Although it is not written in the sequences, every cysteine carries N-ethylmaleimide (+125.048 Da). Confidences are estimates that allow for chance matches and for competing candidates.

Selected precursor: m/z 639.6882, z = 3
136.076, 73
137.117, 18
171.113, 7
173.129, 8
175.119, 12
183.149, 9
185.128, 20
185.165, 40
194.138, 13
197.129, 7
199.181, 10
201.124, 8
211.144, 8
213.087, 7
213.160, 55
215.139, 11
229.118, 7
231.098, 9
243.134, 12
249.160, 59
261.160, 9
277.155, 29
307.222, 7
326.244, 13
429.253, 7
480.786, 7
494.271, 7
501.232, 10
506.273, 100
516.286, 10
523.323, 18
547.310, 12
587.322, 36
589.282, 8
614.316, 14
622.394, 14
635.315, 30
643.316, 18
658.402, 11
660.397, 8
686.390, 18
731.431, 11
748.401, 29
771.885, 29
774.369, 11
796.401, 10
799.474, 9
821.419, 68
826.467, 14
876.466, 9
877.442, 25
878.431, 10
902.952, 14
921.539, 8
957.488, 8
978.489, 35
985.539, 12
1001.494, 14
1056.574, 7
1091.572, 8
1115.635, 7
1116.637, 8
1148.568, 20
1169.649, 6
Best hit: LVLPTSSQITELEPSFR - high, 90%
Share of listed intensity explained: 36% | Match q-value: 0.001 | Species: Drosophila melanogaster
Peak identities:
136.076, 73 = unassigned
137.117, 18 = unassigned
171.113, 7 = unassigned
173.129, 8 = unassigned
175.119, 12 = y1
183.149, 9 = unassigned
185.128, 20 = unassigned
185.165, 40 = a2
194.138, 13 = unassigned
197.129, 7 = unassigned
199.181, 10 = unassigned
201.124, 8 = unassigned
211.144, 8 = unassigned
213.087, 7 = unassigned
213.160, 55 = b2
215.139, 11 = unassigned
229.118, 7 = unassigned
231.098, 9 = unassigned
243.134, 12 = unassigned
249.160, 59 = unassigned
261.160, 9 = unassigned
277.155, 29 = unassigned
307.222, 7 = unassigned
326.244, 13 = b3
429.253, 7 = unassigned
480.786, 7 = unassigned
494.271, 7 = unassigned
501.232, 10 = int(PTSSQ)
506.273, 100 = y4
516.286, 10 = unassigned
523.323, 18 = unassigned
547.310, 12 = unassigned
587.322, 36 = unassigned
589.282, 8 = unassigned
614.316, 14 = int(PTSSQI)
622.394, 14 = unassigned
635.315, 30 = y5
643.316, 18 = unassigned
658.402, 11 = unassigned
660.397, 8 = unassigned
686.390, 18 = unassigned
731.431, 11 = unassigned
748.401, 29 = y6
771.885, 29 = unassigned
774.369, 11 = unassigned
796.401, 10 = y14 2+
799.474, 9 = unassigned
821.419, 68 = unassigned
826.467, 14 = b8
876.466, 9 = unassigned
877.442, 25 = y7
878.431, 10 = unassigned
902.952, 14 = unassigned
921.539, 8 = b9-H2O
957.488, 8 = unassigned
978.489, 35 = y8
985.539, 12 = unassigned
1001.494, 14 = unassigned
1056.574, 7 = unassigned
1091.572, 8 = y9
1115.635, 7 = unassigned
1116.637, 8 = unassigned
1148.568, 20 = unassigned
1169.649, 6 = b11

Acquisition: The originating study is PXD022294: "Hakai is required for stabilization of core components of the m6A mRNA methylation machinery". The sample was taken from Drosophila melanogaster. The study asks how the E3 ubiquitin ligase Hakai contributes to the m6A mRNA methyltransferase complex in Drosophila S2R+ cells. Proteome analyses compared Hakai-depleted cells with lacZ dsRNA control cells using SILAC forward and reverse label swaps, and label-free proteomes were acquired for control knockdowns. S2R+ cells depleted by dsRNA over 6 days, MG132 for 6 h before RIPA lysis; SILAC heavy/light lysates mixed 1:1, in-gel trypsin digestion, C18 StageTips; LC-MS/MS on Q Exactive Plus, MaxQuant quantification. Recorded for this sample: strain: S2R+; material: cells; silac mix: Hakai knockdown (heavy) vs lacZ control knockdown (light), forward. The digestion used trypsin. Instrument and fragmentation method: Q Exactive Plus, HCD.